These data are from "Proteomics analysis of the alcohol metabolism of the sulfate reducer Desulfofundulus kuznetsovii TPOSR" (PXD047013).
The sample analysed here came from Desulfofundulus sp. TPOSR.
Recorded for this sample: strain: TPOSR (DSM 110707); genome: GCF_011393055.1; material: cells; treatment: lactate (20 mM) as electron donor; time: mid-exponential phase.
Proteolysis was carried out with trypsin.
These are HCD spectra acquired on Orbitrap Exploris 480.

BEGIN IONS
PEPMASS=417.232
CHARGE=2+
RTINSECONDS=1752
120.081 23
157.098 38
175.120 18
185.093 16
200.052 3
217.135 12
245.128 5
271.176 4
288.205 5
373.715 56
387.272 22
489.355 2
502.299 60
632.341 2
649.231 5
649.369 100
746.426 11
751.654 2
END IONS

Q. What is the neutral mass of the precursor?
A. Taking the proton mass 1.00728 off the m/z and then multiplying by 2 gives 832.449 Da.

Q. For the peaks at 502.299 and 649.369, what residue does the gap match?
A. The gap equals 147.070 and corresponds to phenylalanine (F), which has a residue mass of 147.068.

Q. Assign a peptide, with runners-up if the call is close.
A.
* SPFDVLR (0.99)

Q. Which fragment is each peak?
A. 175.12 y1 | 288.21 y2 | 387.27 y3 | 502.30 y4 | 649.37 y5 | 746.43 y6 | 373.72 y6++ | 185.09 b2 | 271.18 y2-NH3 | 632.34 y5-NH3 | 157.10 a2 | 217.14 internal PF-CO | 245.13 internal PF | 120.08 imm(F)

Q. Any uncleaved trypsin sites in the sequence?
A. No, none.

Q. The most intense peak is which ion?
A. The annotation at m/z 649.369 is y5, which stands for the last 5 residues (FDVLR), charge 1+.

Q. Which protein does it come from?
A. Uncharacterized protein (SAMN02745219_02499, A0A1M6J456, Desulfofundulus thermosubterraneus), residues 37 to 43.